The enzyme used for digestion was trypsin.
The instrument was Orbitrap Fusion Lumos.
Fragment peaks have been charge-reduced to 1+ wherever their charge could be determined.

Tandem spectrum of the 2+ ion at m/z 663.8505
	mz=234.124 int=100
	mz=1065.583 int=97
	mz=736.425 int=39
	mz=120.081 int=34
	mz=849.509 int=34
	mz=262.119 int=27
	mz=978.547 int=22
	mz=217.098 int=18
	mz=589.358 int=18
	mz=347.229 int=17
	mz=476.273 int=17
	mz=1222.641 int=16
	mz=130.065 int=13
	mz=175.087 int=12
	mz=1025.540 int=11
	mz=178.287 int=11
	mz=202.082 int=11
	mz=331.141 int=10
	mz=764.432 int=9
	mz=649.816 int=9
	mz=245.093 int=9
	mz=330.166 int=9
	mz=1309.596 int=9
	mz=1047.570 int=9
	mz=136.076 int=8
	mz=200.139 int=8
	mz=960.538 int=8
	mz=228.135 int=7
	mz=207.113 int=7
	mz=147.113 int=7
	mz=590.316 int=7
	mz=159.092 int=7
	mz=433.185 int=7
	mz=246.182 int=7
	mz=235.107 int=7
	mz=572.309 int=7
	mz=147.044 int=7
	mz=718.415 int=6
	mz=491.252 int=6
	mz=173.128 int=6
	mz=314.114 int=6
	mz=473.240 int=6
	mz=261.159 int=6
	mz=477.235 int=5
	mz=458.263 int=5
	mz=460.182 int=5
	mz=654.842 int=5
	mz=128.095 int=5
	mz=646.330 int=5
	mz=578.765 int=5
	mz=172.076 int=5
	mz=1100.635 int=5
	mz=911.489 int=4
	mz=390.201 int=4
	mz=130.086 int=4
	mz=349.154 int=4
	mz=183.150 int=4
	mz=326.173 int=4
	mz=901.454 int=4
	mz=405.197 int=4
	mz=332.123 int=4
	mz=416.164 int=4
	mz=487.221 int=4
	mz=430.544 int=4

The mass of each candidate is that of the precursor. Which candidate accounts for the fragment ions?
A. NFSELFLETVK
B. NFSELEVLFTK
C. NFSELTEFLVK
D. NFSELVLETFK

Best fit: A
Matched fragment ions of the b and y series: 11 for A, 7 for B, 8 for C and 7 for D.

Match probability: 99%
Peak labels:
120.081  imm(F)
130.086  y1-NH3+
147.113  y1+
207.113  int(FS-CO)
217.098  int(FS-H2O)
234.124  a2+
235.107  int(FS)
245.093  b2-NH3+
246.182  y2+
261.159  int(LF)
262.119  b2+
330.166  int(SEL)
331.141  b3-H2O+
332.123  b3-NH3+
347.229  y3+
349.154  b3+
390.201  int(ELF)
458.263  y4-H2O+
460.182  b4-H2O+
476.273  y4+
477.235  int(FSEL)
491.252  int(FLET)
589.358  y5+
654.842  precursor-H2O++
718.415  y6-H2O+
736.425  y6+
849.509  y7+
960.538  y8-H2O+
978.547  y8+
1047.570  y9-H2O+
1065.583  y9+